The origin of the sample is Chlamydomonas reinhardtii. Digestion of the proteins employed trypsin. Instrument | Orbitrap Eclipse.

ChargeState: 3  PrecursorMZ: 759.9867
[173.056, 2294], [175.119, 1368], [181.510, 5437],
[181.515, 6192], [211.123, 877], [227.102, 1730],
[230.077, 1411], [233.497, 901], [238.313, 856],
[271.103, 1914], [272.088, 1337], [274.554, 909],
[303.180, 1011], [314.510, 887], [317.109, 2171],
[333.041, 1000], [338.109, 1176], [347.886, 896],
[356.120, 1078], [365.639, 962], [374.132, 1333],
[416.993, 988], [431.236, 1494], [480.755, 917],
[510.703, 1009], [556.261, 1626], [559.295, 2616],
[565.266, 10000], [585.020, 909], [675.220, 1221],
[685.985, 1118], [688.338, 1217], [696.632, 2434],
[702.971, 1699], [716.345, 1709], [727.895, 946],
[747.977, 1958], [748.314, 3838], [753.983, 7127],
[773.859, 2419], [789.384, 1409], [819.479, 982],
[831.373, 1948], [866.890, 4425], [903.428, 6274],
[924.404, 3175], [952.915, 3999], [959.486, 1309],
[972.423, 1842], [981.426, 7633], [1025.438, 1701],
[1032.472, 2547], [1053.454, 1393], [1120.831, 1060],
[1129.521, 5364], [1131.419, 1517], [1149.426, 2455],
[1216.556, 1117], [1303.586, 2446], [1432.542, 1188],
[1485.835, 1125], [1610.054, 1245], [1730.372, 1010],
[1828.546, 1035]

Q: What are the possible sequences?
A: {"GDGSGGDADDKSSPEGGTEQQQR": "99%"}

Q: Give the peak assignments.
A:
175.12 y1
303.18 y2
431.24 y3
559.30 y4
688.34 y5
789.38 y6
903.43 y8
1032.47 y9
1129.52 y10
565.27 y10 2+
1216.56 y11
1303.59 y12
716.35 y13 2+
773.86 y14 2+
831.37 y15 2+
866.89 y16 2+
924.40 y17 2+
952.92 y18 2+
981.43 y19 2+
1053.45 y21 2+
173.06 b2
230.08 b3
317.11 b4
374.13 b5
1149.43 b13
1432.54 b16
556.26 y10-H2O 2+
972.42 y19-H2O 2+
356.12 b5-H2O
1131.42 b13-H2O
753.98 parent-H2O 3+
227.10 int. PE

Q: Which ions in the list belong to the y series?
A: y1, y2, y3, y4, y5, y6, y8, y9, y10, y11, y12, y13, y14, y15, y16, y17, y18, y19 and y21.